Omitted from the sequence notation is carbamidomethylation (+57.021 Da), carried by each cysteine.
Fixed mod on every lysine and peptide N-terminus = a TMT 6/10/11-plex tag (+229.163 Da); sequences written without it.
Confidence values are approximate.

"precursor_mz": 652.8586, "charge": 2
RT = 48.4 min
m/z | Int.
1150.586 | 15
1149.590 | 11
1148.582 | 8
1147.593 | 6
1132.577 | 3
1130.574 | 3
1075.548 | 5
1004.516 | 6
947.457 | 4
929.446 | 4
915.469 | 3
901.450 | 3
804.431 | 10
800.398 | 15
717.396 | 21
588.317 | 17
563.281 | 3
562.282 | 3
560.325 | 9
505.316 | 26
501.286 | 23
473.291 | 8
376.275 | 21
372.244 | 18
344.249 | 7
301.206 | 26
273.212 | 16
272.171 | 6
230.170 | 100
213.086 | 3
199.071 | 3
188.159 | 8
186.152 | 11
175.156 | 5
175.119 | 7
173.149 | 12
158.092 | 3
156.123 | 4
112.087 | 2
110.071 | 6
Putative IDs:
#1 AAESPDQ(deam)K (secure, 99%)
Matched intensity: 72%; Protein: Monocarboxylate transporter 1 (SLC16A1, P53985); Location: 480-487; Measured neutral mass: 1303.703 Da; Order not fixed by the main ion series: P5-D6
Fragment ions: 230.170 is tag ion, 301.206 is b1, 505.316 is y2, 501.286 is b3, 717.396 is y4, 376.275 is y1, 372.244 is b2, 588.317 is b4, 273.212 is a1, 800.398 is b6, 804.431 is y5, 560.325 is a4, 473.291 is a3, 344.249 is a2, 1004.516 is y7, 929.446 is b7, 213.086 is int(PD), 901.450 is a7

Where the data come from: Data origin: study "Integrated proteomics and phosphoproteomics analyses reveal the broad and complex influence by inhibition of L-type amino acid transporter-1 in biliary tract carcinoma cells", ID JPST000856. Source species: Homo sapiens. Sample conditions: strain: KKU-055; material: biliary tract cancer cells; extract: whole proteome. Digestion was done with trypsin. Spectra were acquired on Q Exactive.